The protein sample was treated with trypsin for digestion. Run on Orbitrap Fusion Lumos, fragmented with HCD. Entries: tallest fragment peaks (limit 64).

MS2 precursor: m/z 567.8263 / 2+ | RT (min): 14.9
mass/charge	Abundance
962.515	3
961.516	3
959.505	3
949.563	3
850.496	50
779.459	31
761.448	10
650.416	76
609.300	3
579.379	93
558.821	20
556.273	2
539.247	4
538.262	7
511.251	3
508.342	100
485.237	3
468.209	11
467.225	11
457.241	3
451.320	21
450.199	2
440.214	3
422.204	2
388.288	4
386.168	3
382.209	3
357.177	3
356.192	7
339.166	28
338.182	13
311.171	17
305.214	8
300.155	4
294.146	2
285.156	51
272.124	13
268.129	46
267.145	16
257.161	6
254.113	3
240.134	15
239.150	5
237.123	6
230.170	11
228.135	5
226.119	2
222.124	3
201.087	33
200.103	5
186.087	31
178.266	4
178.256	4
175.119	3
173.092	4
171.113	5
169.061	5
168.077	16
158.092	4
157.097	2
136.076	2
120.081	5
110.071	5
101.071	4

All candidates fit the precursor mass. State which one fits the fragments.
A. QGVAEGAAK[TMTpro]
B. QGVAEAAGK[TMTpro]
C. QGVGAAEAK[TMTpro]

B. The matched b and y ions number 9 for A, 12 for B and 5 for C.

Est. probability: 99%
Annotation: 101.071 a1, 157.097 internal-GV, 158.092 a2, 168.077 b2-H2O, 169.061 b2-NH3, 171.113 internal-VA, 173.092 internal-AE-CO, 186.087 b2, 200.103 internal-AAG, 201.087 internal-AE, 228.135 internal-GVA, 254.113 internal-AEA-H2O, 257.161 a3, 267.145 b3-H2O, 268.129 b3-NH3, 272.124 internal-AEA, 285.156 b3, 300.155 internal-VAE, 305.214 intact tag, 338.182 b4-H2O, 339.166 b4-NH3, 356.192 b4, 357.177 internal-GVAE, 451.320 y1, 457.241 a5, 467.225 b5-H2O, 468.209 b5-NH3, 485.237 b5, 508.342 y2, 538.262 b6-H2O, 539.247 b6-NH3, 556.273 b6, 558.821 parent-H2O 2+, 579.379 y3, 609.300 b7-H2O, 650.416 y4, 761.448 y5-H2O, 779.459 y5, 850.496 y6, 949.563 y7